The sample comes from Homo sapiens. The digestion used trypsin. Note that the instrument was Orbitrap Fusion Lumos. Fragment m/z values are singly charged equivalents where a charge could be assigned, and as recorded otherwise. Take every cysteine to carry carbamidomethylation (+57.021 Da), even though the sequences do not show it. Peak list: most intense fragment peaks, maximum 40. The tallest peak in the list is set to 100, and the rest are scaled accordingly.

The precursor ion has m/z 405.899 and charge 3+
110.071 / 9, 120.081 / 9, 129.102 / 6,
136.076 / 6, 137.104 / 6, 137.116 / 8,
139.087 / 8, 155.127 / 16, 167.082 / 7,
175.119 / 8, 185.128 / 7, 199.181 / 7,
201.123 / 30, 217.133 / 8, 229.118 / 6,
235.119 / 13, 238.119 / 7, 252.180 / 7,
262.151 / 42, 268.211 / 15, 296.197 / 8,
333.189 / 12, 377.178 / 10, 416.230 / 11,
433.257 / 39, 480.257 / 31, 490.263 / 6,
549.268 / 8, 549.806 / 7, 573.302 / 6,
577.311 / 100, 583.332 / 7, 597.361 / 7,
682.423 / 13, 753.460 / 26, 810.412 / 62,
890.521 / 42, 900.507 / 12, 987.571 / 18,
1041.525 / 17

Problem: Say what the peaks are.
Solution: 155.127 y1 +K[Label:13C(6)15N(2)]; 268.211 y2 +I; 682.423 y6; 753.460 y7 +A; 890.521 y8 +H; 987.571 y9 +P; 229.118 b2 +VE; 137.116 y1-H2O; 549.806 y10-H2O^2; 201.123 a2; 110.071 immonium H

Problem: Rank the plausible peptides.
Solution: VEPHATIAEIK[Label:13C(6)15N(2)] (near certain)

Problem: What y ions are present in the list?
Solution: y1, y2, y6, y7, y8 and y9.

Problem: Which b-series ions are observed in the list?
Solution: b2.

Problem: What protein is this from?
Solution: Very-long-chain enoyl-CoA reductase (TECR, Q9NZ01), residues 23 to 33.

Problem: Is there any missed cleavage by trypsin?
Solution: Zero.